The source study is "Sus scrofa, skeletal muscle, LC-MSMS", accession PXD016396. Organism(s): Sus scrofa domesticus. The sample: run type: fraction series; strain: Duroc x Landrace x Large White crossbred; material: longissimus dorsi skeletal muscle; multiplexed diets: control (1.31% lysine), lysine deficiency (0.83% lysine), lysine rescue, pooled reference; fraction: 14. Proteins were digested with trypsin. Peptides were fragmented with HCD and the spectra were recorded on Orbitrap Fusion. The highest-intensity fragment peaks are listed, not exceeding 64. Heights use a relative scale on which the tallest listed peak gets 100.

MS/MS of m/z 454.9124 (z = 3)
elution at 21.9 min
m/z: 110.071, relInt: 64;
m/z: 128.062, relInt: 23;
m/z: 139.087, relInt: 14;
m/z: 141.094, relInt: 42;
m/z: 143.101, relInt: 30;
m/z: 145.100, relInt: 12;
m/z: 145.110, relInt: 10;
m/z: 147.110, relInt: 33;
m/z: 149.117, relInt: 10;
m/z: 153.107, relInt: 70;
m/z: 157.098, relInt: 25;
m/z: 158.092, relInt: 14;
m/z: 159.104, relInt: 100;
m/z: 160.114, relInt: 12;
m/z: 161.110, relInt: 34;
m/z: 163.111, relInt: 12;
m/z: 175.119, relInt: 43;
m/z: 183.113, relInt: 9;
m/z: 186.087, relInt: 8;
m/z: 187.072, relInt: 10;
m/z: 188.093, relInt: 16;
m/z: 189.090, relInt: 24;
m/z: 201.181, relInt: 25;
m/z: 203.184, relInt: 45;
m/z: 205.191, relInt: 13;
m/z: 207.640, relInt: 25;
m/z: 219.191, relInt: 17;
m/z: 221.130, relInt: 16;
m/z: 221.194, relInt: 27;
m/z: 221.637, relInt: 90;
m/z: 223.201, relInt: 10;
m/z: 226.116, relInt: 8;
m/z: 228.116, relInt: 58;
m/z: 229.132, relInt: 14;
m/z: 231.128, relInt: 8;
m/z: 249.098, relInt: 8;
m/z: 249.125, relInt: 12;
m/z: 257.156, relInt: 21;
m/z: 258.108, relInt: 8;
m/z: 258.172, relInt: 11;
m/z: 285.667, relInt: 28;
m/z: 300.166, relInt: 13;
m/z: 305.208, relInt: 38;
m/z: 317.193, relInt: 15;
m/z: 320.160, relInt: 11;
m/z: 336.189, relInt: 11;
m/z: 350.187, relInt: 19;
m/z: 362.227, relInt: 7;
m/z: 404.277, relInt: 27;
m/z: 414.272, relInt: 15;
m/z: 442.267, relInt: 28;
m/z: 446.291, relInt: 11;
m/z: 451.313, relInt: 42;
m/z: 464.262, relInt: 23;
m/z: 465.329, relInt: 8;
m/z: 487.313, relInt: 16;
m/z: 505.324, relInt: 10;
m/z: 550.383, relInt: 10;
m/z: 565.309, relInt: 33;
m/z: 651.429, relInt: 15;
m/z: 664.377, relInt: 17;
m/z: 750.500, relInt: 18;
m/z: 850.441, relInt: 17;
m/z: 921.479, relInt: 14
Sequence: [iTRAQ8plex]-HAGEVTFAAR - 90%
Chemical formula: C53[13C]7H95N18[15N]O17
Calculated mass: 1361.7359 Da
Explained intensity: 33%
Backbone bonds with an ion: 8 of 9
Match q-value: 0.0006
Precursor neutral mass: 1361.715 Da
Cleavage: one end was not made by the enzyme
Fragment ions:
110.071: imm. H
158.092: y1-NH3
175.119: y1
221.637: b1++
229.132: y2-NH3
257.156: b2++
258.108: internal AGE
285.667: b3++
300.166: y3-NH3
317.193: y3
320.160: internal TFA
350.187: b4++
414.272: a1
442.267: b1
464.262: y4
565.309: y5
664.377: y6
850.441: y8
921.479: y9